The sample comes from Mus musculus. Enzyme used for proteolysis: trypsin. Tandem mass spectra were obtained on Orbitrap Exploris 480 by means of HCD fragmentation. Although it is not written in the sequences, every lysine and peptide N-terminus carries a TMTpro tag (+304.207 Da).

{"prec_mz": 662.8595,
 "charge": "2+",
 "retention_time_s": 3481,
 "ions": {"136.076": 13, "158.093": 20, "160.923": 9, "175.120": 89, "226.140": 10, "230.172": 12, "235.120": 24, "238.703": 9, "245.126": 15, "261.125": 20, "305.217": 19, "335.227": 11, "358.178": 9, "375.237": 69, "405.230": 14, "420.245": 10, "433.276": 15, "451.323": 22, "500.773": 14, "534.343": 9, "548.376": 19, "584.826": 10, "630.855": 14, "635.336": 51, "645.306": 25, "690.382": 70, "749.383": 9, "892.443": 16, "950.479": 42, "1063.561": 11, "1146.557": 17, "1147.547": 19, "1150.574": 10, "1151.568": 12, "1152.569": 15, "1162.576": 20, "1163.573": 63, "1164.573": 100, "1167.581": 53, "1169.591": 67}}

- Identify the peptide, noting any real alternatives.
  QSDLSDLSR
ID confidence: confident, 99%

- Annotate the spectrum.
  {"158.093": "y1-17", "175.120": "y1", "245.126": "y2-17", "305.217": "intact tag", "375.237": "y3", "433.276": "b1", "635.336": "b3", "690.382": "y6", "892.443": "y8", "950.479": "b6", "1063.561": "b7"}

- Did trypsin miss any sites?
  Count: 0.